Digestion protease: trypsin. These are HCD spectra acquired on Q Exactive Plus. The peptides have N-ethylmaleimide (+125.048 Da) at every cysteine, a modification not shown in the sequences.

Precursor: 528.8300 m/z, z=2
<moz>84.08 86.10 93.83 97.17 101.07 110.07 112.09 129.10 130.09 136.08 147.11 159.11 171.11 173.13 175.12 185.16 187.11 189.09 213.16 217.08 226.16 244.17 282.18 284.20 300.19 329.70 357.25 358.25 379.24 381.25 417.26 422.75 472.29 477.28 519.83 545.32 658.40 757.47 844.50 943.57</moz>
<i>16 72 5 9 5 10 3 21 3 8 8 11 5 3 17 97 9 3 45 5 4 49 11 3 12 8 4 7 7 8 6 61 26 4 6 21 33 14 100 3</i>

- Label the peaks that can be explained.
  - 84.08: K-NH3 immonium
- 86.10: L/I immonium
- 101.07: Q immonium
- 112.09: R-NH3 immonium
- 159.11: int(VS-CO)
- 175.12: y1
- 185.16: a2
- 187.11: int(VS)
- 213.16: b2
- 282.18: b3-H2O
- 300.19: b3
- 329.70: y5^2
- 379.24: y6^2
- 381.25: b4-H2O
- 417.26: y3
- 422.75: y7^2
- 472.29: y8^2
- 519.83: precursor-H2O^2
- 545.32: y4
- 658.40: y5
- 757.47: y6
- 844.50: y7
- 943.57: y8

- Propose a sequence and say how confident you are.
  LVSVIQNKR, very high, 99%

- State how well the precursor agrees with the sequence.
  theoretical_mz=528.8298; error=+0.3 ppm.

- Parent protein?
  Alanine--tRNA ligase, cytoplasmic (AlaRS, Q9VLM8), residues 246 to 254; it is shared, with other genes numbering 1.

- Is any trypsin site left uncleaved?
  The enzyme failed to cut after K8, giving a count of 1.

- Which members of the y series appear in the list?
  y1, y3, y4, y5, y6, y7 and y8.